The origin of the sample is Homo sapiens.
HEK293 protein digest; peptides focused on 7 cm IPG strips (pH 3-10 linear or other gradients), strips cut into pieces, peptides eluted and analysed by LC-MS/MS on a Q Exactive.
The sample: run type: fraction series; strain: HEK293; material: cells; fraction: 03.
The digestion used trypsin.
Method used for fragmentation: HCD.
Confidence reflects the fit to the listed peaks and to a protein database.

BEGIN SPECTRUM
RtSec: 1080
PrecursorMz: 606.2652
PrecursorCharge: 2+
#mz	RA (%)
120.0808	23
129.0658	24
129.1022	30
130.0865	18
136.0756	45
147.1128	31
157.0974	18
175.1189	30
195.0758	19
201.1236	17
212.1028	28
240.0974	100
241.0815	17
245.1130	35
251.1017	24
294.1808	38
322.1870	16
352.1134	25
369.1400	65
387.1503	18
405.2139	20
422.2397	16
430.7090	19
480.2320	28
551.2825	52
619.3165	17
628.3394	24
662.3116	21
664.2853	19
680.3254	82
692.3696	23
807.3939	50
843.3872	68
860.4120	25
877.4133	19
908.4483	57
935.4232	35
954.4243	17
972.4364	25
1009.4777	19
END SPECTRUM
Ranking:
#1 (pyro)-QQEYEEQFK (99%)
Modifications: cyclisation to pyroglutamate on the N-terminus
Molecular formula: C54H74N12O20
Calculated mass: 1210.5142 Da
Error: +1.3 ppm
Intensity explained: 57%
Backbone bonds with an ion: 7 of 8
From protein: PSME3-interacting protein (PSME3IP1, Q9GZU8)
Position in protein: 66-74
Species: Homo sapiens
Order not fixed by the main ion series: Q1-Q2
Peaks accounted for: [(120.0808, "imm F"), (129.1022, "y1-H2O"), (130.0865, "y1-NH3"), (136.0756, "imm Y"), (147.1128, "y1"), (212.1028, "a2"), (240.0974, "b2"), (294.1808, "y2"), (352.1134, "b3-NH3"), (369.1400, "b3"), (387.1503, "internal EEQ"), (405.2139, "y3-NH3"), (422.2397, "y3"), (551.2825, "y4"), (662.3116, "y5-H2O"), (680.3254, "y5"), (843.3872, "y6"), (954.4243, "y7-H2O"), (972.4364, "y7")]